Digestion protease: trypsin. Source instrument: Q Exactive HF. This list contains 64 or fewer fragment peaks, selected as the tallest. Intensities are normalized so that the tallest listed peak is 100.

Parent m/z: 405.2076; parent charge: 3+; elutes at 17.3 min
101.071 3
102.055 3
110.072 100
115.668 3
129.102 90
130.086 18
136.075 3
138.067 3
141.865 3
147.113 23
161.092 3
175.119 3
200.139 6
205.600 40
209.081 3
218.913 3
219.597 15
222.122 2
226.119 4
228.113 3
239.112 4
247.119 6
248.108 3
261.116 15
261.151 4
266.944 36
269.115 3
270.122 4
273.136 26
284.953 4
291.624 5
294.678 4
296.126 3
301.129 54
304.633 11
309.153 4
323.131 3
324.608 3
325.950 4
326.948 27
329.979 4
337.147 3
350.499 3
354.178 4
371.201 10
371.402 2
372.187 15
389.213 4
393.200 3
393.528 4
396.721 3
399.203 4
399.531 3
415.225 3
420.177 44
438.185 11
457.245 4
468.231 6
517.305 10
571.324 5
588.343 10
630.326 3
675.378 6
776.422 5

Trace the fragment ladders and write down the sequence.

Precursor record: m/z 405.2076 | charge 3+ | neutral mass 1212.601 Da.

From the C-terminus, the y series, with water plus one proton (19.018) as its origin:
y1 147.113: +128.095 = K
y2 261.151: +114.038 = N
y3 389.213: +128.062 = Q
y4 517.305: +128.092 = K
y5 588.343: +71.038 = A
y6 675.378: +87.035 = S
y7 776.422: +101.044 = T
Mass difference, last y ion to MH+: 437.19 = an open gap

The b series is read from the N-terminus and starts from a proton (1.007):
b2 301.129: +300.122 = a mass that would fit H + Y, or N + W
b3 438.185: +137.056 = H

Partial sequence: [gap 300.122]HTSAKQNK.

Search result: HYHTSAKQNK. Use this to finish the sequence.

Gap 300.122 -> HY (300.122)
Calculated mass 1212.600 Da; observed 1212.601 Da.

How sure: confident, 99%
Annotation: 101.071 = imm Q, 110.072 = imm H, 129.102 = y1-H2O, 130.086 = y1-NH3, 136.075 = imm Y, 147.113 = y1, 200.139 = int AK, 219.597 = b3++, 239.112 = int HT, 261.116 = b4-H2O++, 261.151 = y2, 270.122 = b4++, 273.136 = a2, 294.678 = y5++, 301.129 = b2, 304.633 = b5-H2O++, 371.201 = y3-H2O, 372.187 = y3-NH3, 389.213 = y3, 399.203 = precursor-H2O+++, 399.531 = precursor-NH3+++, 420.177 = b3-H2O, 438.185 = b3, 457.245 = y8++, 468.231 = b8-H2O++, 517.305 = y4, 571.324 = y5-NH3, 588.343 = y5, 675.378 = y6, 776.422 = y7